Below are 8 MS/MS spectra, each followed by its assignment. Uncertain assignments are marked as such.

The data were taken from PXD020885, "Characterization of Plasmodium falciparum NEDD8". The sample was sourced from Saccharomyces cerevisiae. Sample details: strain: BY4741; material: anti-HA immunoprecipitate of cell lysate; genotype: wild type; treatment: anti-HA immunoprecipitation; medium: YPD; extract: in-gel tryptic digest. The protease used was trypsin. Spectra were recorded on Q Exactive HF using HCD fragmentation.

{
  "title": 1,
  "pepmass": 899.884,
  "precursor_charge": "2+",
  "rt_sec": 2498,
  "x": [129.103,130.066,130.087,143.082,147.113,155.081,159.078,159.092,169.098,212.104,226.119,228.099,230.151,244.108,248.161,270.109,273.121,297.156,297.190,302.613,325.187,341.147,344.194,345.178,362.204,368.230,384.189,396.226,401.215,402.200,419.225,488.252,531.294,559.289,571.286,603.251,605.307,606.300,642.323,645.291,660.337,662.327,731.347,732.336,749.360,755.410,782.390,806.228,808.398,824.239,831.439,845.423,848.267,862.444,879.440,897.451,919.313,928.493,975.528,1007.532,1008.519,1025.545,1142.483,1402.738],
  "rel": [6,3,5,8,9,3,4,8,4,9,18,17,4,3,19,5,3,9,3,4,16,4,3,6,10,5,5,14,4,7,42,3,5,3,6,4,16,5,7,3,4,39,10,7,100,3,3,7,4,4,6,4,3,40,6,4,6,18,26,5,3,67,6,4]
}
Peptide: no reliable match
Measured neutral mass: 1797.753 Da

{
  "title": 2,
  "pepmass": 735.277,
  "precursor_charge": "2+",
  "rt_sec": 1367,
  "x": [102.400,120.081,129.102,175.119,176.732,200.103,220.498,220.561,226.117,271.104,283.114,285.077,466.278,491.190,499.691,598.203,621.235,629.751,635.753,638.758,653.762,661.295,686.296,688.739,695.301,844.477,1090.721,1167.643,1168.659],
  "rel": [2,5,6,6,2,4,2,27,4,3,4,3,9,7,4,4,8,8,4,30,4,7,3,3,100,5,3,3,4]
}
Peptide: unassigned
Measured neutral mass: 1468.539 Da

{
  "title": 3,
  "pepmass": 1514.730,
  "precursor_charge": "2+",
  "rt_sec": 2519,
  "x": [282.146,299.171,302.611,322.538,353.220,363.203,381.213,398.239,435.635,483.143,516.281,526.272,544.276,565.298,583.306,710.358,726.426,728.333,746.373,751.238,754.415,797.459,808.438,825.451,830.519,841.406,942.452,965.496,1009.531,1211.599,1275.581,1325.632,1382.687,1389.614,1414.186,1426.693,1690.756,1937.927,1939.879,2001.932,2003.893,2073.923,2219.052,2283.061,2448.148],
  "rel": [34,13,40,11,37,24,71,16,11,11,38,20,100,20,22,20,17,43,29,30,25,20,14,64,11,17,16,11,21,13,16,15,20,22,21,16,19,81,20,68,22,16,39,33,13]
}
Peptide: unidentified
Measured neutral mass: 3027.445 Da

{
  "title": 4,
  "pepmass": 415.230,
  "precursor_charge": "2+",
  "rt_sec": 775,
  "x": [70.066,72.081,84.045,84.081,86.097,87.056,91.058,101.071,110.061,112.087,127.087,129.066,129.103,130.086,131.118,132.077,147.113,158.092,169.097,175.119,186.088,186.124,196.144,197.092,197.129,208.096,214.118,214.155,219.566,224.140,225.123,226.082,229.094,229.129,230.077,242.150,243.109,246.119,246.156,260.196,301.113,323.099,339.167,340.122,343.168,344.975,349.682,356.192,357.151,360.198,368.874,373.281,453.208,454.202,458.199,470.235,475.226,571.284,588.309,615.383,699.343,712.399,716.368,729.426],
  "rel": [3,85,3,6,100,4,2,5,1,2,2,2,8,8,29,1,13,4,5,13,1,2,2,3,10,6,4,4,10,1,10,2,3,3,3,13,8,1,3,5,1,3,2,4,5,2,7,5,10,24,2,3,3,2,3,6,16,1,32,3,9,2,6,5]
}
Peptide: no reliable match
Measured neutral mass: 828.445 Da

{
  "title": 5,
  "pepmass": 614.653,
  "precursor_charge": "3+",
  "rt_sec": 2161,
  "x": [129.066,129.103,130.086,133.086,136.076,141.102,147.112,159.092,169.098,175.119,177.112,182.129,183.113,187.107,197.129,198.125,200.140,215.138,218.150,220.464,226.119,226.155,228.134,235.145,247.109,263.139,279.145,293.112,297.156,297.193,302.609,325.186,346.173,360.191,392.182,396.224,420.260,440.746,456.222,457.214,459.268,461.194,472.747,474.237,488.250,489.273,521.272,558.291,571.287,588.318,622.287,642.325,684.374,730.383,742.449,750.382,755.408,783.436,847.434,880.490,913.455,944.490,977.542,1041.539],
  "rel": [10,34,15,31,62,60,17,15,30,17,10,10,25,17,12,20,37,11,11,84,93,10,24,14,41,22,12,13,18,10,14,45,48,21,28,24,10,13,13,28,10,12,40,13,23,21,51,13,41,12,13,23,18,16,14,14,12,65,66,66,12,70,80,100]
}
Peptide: no reliable match
Measured neutral mass: 1840.937 Da

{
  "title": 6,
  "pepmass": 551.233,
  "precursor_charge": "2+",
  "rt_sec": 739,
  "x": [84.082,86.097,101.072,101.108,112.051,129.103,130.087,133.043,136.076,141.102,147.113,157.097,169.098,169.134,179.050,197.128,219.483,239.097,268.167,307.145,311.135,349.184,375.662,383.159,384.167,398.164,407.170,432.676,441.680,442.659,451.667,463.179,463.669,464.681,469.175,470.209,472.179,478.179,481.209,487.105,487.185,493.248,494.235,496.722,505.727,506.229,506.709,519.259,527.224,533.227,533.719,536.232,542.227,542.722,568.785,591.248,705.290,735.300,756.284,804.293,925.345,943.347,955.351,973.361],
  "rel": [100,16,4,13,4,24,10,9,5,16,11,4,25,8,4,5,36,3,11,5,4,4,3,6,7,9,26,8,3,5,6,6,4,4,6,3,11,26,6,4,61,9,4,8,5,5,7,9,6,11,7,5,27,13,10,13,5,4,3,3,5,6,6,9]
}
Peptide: no peptide assigned
Measured neutral mass: 1100.451 Da

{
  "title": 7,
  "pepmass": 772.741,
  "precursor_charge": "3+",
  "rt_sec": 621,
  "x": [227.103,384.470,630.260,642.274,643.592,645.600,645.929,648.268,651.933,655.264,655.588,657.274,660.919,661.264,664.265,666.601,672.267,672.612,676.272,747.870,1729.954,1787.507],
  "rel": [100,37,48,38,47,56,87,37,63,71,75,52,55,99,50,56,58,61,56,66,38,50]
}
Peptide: none found
Measured neutral mass: 2315.201 Da

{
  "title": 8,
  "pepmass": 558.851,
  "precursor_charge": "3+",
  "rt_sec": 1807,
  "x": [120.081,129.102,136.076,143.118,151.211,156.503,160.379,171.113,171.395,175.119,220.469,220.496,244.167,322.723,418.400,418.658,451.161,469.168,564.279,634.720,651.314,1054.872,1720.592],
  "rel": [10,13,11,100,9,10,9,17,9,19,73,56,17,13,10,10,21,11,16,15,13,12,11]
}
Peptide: no confident match
Measured neutral mass: 1673.531 Da